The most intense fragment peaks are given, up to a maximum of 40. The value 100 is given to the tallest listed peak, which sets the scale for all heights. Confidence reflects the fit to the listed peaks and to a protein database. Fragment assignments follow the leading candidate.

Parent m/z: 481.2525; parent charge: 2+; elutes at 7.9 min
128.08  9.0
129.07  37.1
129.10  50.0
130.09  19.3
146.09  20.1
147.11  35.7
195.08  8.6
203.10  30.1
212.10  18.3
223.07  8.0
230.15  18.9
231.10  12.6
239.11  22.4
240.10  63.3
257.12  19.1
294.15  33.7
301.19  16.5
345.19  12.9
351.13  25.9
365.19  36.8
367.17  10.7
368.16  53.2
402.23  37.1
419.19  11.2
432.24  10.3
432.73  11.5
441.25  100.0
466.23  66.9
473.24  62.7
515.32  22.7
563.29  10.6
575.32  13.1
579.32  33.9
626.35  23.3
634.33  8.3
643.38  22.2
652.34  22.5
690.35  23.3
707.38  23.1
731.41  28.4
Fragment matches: 129.10 y1-H2O | 130.09 y1-NH3 | 147.11 y1 | 203.10 a2 | 231.10 b2 | 575.32 y5 | 731.41 y7
Assignment: TEGVSNQVK
Chance of being right: 90%
Modifications: none | Mass error: +2.9 ppm | Matched intensity: 17% | Cleavages seen: 3 of 8 | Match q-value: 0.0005
Apparently also in the isolation window: QQQLTAM[Oxidation]K, charge 2, m/z 482.25; its peaks: 257.12 b2 | 294.15 y2 | 365.19 y3 | 466.23 y4 | 579.32 y5 | 707.38 y6

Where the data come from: Sample conditions: strain: H9c2. Digestion enzyme: trypsin. The data were collected using HCD fragmentation.